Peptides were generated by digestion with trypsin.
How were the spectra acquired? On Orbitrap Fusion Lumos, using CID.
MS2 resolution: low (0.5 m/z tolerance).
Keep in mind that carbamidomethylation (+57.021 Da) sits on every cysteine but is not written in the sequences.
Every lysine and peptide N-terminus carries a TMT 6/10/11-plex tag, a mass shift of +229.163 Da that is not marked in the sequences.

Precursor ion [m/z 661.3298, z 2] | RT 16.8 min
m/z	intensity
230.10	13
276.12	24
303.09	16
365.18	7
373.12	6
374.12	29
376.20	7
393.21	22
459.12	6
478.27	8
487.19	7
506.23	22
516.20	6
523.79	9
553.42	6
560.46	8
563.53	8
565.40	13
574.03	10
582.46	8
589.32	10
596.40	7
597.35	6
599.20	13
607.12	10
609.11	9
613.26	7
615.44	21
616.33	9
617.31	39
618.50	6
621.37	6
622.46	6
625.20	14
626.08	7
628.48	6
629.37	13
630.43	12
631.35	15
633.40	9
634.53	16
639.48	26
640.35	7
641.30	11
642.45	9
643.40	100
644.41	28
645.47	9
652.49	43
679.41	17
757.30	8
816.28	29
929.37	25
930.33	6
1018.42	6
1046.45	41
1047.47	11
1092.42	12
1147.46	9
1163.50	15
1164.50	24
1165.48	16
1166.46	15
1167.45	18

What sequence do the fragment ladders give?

The neutral mass is 1320.645 Da for the 2+ precursor at m/z 661.3298.

Here is the y series, read from the C-terminus and starting from water plus a proton (19.018):
y2 276.12: +257.10 = possibly A + W, or C(+57.02) + P, or E + Q, or R + T (order not shown)
y(n) 816.28: +540.16 = a gap that this step does not resolve
y(n) 929.37: +113.09 = L/I
How far from the last y ion to MH+? 392.28 = Y with the terminal +229.16

Starting from a proton (1.007), the b series reads from the N-terminus:
b1 393.21: +392.20 = Y with the terminal +229.16
b2 506.23: +113.02 = L/I
b3 643.40: +137.17 = H
b4 757.30: +113.90 = N
b6 1046.45: +289.15 = possibly C(+57.02) + E (order not shown)
b7 1147.46: +101.01 = T
Step from the final b ion to the whole peptide (MH+ - H2O): 156.18 = R

So far the sequence reads YLHN{289.15}TR, with masses in place of the unread parts. L = Leu or Ile.

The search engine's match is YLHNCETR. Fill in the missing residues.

C[Carbamidomethyl]E accounts for the 289.15 gap (calc. 289.073).
Calculated mass 1320.645 Da; observed 1320.645 Da.

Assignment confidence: very high, 99%
Interpreted peaks: y2 at 276.12 | a1 at 365.18 | b1 at 393.21 | a2 at 478.27 | b2 at 506.23 | b6^2 at 523.79 | a3 at 615.44 | b3 at 643.40 | b3 iso1 at 644.41 | precursor-H2O^2 at 652.49 | b4 at 757.30 | y6 at 816.28 | y7 at 929.37 | y7 iso1 at 930.33 | a6 at 1018.42 | b6 at 1046.45 | b6 iso1 at 1047.47 | b7 at 1147.46